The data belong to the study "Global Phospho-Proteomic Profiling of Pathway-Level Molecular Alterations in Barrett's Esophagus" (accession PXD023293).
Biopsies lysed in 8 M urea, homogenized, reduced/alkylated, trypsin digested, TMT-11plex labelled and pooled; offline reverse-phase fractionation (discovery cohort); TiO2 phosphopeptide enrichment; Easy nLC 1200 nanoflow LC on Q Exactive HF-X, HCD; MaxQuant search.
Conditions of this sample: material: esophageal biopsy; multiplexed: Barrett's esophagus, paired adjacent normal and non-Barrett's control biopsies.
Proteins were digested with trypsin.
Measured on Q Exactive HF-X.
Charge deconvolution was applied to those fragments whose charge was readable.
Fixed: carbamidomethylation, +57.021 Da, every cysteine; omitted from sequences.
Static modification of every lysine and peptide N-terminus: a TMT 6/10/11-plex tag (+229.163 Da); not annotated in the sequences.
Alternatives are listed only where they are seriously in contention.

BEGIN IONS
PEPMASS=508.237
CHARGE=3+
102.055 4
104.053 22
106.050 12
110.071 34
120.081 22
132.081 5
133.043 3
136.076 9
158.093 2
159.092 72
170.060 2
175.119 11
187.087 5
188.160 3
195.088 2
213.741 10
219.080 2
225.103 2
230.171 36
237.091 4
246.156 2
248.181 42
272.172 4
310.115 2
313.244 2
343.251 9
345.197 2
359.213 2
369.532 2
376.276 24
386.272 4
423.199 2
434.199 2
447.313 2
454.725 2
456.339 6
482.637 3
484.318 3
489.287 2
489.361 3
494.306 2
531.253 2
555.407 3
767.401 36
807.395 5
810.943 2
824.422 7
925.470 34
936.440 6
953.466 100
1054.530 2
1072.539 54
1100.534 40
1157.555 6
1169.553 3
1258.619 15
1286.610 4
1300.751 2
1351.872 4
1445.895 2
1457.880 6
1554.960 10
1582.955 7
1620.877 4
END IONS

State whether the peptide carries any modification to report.
Nope.

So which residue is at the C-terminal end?
Serine [S].

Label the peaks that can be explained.
106.050 [y1]; 237.091 [y2]; 386.272 [b1]; 767.401 [b4]; 824.422 [b5]; 953.466 [b6]; 1100.534 [b7]; 1286.610 [b8]; 219.080 [y2-H2O]; 807.395 [b5-NH3]; 936.440 [b6-NH3]; 925.470 [a6]; 1072.539 [a7]; 1258.619 [a8]; 102.055 [E immonium]; 104.053 [M immonium]; 110.071 [H immonium]; 120.081 [F immonium]; 159.092 [W immonium]; 230.171 [tag ion]

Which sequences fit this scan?
RHEDGEFWMS, probability 99%

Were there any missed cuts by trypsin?
1, on the C-terminal side of R1.

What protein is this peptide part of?
Calpain-2 catalytic subunit (CAPN2, P17655), residues 318 to 327.

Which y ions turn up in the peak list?
y1 and y2.

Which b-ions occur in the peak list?
b1, b4, b5, b6, b7 and b8.